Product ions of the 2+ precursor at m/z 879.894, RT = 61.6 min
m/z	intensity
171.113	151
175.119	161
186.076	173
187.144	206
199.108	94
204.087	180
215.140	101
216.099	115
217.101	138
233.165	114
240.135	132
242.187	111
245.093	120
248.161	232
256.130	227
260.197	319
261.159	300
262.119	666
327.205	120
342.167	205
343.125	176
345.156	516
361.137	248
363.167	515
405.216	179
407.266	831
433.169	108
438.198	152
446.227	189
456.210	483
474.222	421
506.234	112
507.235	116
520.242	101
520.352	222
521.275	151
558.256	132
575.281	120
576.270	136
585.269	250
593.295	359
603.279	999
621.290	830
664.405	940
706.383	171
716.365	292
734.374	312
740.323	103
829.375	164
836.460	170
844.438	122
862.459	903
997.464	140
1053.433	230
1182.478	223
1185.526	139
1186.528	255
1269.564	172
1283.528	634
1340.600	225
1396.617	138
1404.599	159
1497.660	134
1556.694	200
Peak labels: 248.161 = y2 | 521.275 = y4 | 1053.433 = y8 | 1182.478 = y9 | 1283.528 = y10 | 1396.617 = y11 | 1497.660 = y12 | 262.119 = b2 | 363.167 = b3 | 438.198 = y7-H2O++ | 740.323 = y12-H2O++ | 245.093 = b2-NH3 | 345.156 = b3-H2O
Peptide matches: {"FNTITEC[+57.0215]ENEC[+57.0215]LKT": 0.90}
Calculated monoisotopic mass: 1757.7600 Da
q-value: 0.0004
Protein match: BPTI/Kunitz inhibitor domain-containing protein (A0A8R2HTD2)
Protein positions: 74-87
Taxon: Bombyx mori
Observed mass: 1757.773 Da

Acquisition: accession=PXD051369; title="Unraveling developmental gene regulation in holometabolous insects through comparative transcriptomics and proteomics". Sample from Bombyx mori. Recorded for this sample: material: whole animal; time: pupa, day 3 post-pupation; stage: pupa. Cleavage enzyme: trypsin. The measurements used Orbitrap Exploris 480 as the mass spectrometer and HCD for fragmentation.